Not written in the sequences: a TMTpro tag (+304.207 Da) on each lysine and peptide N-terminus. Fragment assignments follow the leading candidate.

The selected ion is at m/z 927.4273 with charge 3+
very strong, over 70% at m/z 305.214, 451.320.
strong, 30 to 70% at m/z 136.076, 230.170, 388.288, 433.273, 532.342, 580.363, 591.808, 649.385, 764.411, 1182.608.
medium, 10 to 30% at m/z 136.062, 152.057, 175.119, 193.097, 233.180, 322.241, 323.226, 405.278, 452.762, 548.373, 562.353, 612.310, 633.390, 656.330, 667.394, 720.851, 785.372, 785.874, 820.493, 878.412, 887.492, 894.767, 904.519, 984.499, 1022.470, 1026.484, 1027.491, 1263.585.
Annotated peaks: 451.320 = y1 | 580.363 = y2 | 433.273 = b1 | 532.342 = b2 | 633.390 = b3 | 904.519 = b5 | 452.762 = b5++ | 1182.608 = b7 | 591.808 = b7++ | 656.330 = b8++ | 720.851 = b9++ | 785.372 = b10++ | 562.353 = y2-H2O | 649.385 = y3-H3PO4 | 764.411 = y4-H3PO4 | 984.499 = y6-H3PO4 | 887.492 = b5-NH3 | 405.278 = a1 | 136.076 = immonium Y | 305.214 = intact tag | 785.874 = b10++ isotope
Sequence: QVTRDYDEEEQGYDS[+79.9663]EK picked at isotope +1
Match confidence: high
Molecular formula: C102[13C]14H178N25[15N]4O47P | Monoisotopic mass: 2778.2519 Da | Matched intensity: 63% | Order taken from the database: R4-D5, Y6-D7, Q11-S15

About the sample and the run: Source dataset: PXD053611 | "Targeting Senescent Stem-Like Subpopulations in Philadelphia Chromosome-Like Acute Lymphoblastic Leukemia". Species sampled: Mus musculus. The protease here was trypsin. Instrument: Q Exactive HF (fragmentation by HCD).